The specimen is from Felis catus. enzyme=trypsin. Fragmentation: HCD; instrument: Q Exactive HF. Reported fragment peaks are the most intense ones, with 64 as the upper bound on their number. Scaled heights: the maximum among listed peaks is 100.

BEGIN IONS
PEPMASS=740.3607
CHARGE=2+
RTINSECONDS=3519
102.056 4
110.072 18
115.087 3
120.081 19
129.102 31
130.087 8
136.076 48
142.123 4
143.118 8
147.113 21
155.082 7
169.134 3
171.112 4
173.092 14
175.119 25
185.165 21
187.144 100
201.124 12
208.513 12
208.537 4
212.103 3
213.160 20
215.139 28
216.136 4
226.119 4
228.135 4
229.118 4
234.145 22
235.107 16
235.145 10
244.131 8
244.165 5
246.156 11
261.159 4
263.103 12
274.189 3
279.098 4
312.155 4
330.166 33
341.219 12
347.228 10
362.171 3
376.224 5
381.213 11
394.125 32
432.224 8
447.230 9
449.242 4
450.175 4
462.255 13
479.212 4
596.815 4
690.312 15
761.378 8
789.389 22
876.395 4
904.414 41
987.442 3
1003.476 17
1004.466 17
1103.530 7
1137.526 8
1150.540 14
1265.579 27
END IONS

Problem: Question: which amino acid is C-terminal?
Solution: R, that is, arginine.

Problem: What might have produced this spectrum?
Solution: TIDFVDVNESNAR
Conf.: near certain

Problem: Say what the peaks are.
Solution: [(102.06, "imm. E"), (120.08, "imm. F"), (175.12, "y1"), (187.14, "a2"), (201.12, "int. ID-CO"), (215.14, "b2"), (229.12, "int. ID"), (235.11, "int. DF-CO"), (246.16, "y2"), (263.10, "int. DF"), (312.16, "b3-H2O"), (330.17, "b3"), (362.17, "int. DFV"), (447.23, "y4"), (690.31, "y6"), (789.39, "y7"), (904.41, "y8"), (1003.48, "y9"), (1150.54, "y10"), (1265.58, "y11")]
Probably mixed in: VLYVQDSLEGEAR [z=2] - b2 213.16, b3 376.22, y7 761.38, y9 1004.47, y10 1103.53